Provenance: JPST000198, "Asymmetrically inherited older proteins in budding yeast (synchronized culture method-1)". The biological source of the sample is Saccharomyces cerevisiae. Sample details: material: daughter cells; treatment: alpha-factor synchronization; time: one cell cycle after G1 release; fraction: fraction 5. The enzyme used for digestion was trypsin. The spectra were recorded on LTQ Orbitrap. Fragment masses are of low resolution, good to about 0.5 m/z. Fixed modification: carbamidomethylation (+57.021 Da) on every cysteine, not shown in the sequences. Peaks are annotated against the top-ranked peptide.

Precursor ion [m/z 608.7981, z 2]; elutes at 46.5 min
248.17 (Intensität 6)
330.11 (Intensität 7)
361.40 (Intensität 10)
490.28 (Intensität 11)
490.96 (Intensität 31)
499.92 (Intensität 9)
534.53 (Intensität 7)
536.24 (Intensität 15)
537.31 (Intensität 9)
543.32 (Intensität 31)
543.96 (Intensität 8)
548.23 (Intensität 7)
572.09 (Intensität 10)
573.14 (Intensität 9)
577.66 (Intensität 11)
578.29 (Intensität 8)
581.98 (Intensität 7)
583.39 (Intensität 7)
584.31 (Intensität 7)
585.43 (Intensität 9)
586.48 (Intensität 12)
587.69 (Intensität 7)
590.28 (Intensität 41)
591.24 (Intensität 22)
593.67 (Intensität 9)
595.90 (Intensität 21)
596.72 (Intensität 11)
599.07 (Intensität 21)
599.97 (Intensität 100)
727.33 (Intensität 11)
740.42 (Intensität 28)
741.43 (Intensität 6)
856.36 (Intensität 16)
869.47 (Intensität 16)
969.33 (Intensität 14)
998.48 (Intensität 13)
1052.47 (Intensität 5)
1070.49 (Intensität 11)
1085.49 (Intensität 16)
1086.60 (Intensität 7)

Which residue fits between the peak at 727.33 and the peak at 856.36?
The spacing of 129.03 matches glutamate (E), whose residue mass is 129.04.

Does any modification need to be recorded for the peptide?
None.

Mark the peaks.
y2 = 248.17; y4 = 490.28; y6 = 740.42; y7 = 869.47; y8 = 998.48; y8²⁺ = 499.92; y9 = 1085.49; y9²⁺ = 543.32; b6 = 727.33; b7 = 856.36; b8 = 969.33; b9 = 1070.49; y5-H2O = 585.43; y8-H2O²⁺ = 490.96; b3-H2O = 330.11; b9-H2O = 1052.47; p-H2O²⁺ = 599.97; y6 M+1 = 741.43; y9 M+1 = 1086.60

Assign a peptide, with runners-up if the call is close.
MSEEHLELTK
Certainty: 99%

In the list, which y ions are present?
y2, y4, y6, y7, y8 and y9.

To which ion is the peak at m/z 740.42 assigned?
Peak m/z 740.42 -> y6: the last 6 residues (HLELTK), charge 1+.

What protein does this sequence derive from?
IML2-like protein YKR018C (YKR018C, P36114), residues 587 to 596.